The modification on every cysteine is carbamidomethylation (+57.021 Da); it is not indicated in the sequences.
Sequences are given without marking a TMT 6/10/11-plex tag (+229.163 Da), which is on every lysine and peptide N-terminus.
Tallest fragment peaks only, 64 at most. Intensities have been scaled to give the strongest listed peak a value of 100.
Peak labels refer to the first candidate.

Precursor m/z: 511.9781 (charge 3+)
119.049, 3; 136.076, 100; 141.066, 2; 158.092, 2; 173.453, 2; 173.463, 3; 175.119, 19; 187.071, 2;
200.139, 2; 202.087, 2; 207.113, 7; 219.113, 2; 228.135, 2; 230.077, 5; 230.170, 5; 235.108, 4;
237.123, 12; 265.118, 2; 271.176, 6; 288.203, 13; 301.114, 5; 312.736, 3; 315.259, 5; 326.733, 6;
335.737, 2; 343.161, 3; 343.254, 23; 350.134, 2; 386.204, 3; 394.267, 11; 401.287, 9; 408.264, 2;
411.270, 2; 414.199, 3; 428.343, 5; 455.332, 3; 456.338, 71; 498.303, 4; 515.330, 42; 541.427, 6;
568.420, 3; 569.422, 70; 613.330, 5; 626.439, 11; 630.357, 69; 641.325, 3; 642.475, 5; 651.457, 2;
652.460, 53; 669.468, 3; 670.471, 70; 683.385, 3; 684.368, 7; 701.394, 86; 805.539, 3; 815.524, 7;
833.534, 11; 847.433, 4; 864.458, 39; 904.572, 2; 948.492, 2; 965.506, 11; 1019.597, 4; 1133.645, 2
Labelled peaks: 175.119 y1, 288.203 y2, 401.287 y3, 515.330 y4, 630.357 y5, 701.394 y6, 864.458 y7, 965.506 y8, 343.254 b1, 456.338 b2, 569.422 b3, 670.471 b4, 833.534 b5, 904.572 b6, 1019.597 b7, 1133.645 b8, 158.092 y1-NH3, 271.176 y2-NH3, 498.303 y4-NH3, 613.330 y5-NH3, 683.385 y6-H2O, 684.368 y6-NH3, 847.433 y7-NH3, 652.460 b4-H2O, 815.524 b5-H2O, 315.259 a1, 428.343 a2, 541.427 a3, 642.475 a4, 805.539 a5, 187.071 AD internal, 200.139 NI-CO internal, 207.113 YA-CO internal, 228.135 NI internal, 230.077 DN internal, 235.108 YA internal, 237.123 TY-CO internal, 265.118 TY internal, 301.114 ADN internal, 343.161 DNI internal, 350.134 YAD internal, 414.199 ADNI internal, 136.076 imm. Y, 230.170 intact tag
Peptide matches:
1. LLLTYADNILR: confident
Modifications: only the fixed ones
Elemental formula: C68[13C]4H121N16[15N]O19
Calculated monoisotopic mass: 1532.9129 Da
Intensity explained: 92%
Bond coverage: 10 of 10
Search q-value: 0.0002
Protein match: Peptide-N(4)-(N-acetyl-beta-glucosaminyl)asparagine amidase (NGLY1, Q96IV0)
Residues whose order the peaks leave open: none

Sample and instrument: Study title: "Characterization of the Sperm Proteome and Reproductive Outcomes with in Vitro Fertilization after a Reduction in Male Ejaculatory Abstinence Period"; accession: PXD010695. Sample species: Homo sapiens. Experimental condition: material: sperm from semen; clinical group: normal. For digestion, trypsin was used. The mass spectrometer used was Orbitrap Fusion, with HCD as the fragmentation method.